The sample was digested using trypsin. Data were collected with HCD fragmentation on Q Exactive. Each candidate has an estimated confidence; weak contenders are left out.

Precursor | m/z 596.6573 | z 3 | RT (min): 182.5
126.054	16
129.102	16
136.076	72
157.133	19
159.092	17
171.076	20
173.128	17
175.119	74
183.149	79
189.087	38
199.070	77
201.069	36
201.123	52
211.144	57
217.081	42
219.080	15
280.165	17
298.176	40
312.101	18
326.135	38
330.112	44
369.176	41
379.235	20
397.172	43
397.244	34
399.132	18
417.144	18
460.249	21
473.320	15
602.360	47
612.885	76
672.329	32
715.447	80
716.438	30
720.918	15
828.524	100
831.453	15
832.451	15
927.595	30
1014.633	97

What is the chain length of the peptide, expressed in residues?
Residue count: 16.

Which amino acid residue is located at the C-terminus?
Arginine, R.

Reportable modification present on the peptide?
No, none to report.

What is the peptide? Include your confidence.
ESMSEPLSVIIEAVKR
ID confidence: 99%

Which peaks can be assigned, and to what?
LS-CO internal 173.128; y(1) 175.119; PL-CO internal 183.149; a(2) 189.087; b(2)-H2O 199.070; SM-H2O internal 201.069; LS internal 201.123; PL internal 211.144; b(2) 217.081; SM internal 219.080; PLS-H2O internal 280.165; PLS internal 298.176; b(3)-H2O 330.112; PLSV internal 397.244; b(4)-H2O 417.144; y(4) 473.320; y(5) 602.360; y(11)++ 612.885; y(6) 715.447; y(13)++ 720.918; y(7) 828.524; y(8) 927.595; y(9) 1014.633

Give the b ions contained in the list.
b2.

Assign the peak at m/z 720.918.
Assignment for m/z 720.918: y(13)++, i.e. the last 13 residues (SEPLSVIIEAVKR), charge 2+.

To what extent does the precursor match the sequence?
The calculated m/z comes out at 596.6572, for an error of +0.1 ppm.